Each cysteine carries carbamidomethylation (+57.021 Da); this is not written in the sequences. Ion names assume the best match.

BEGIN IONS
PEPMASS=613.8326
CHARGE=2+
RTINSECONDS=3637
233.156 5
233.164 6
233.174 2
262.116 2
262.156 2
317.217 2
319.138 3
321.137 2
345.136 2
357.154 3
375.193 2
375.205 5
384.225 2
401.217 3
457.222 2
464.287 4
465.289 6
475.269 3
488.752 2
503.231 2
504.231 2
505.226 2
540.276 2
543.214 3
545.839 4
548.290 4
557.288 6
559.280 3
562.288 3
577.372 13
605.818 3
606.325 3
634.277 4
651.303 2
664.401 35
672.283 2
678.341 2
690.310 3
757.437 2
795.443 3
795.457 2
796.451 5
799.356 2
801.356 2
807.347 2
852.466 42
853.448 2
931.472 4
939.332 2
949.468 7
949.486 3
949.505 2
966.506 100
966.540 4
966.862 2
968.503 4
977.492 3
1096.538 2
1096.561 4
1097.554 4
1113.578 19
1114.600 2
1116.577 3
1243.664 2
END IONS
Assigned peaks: 233.164 = a2; 317.217 = y3; 319.138 = FNG internal; 375.205 = b3; 464.287 = y4; 548.290 = y10-H2O(2+); 557.288 = y10(2+); 577.372 = y5; 664.401 = y6; 795.443 = y7; 852.466 = y8; 949.468 = b9-H2O; 949.486 = y9-NH3; 966.506 = y9; 1096.538 = y10-NH3; 1113.578 = y10
Best candidate: LFNGMSLFGIK [near certain]
Formula: C58H91N13O14S | Error: -1.8 ppm | Matched intensity: 66% | Bond coverage: 8 of 10 | Source protein: Helicase ATP-binding domain-containing protein (NEF87_001046, A0ABY6HQD2) | Location: 136-146 | Residues the ladder does not order: G9-K11

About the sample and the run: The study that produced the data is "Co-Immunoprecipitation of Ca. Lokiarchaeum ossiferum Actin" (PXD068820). The sample was prepared from Candidatus Lokiarchaeum ossiferum. The sample: material: formaldehyde-crosslinked cell lysate; treatment: anti-Lokiactin antibody pull-down; extract: immunoprecipitation, on-bead digest. Protease for the digest: trypsin. The instrument in this experiment was timsTOF HT.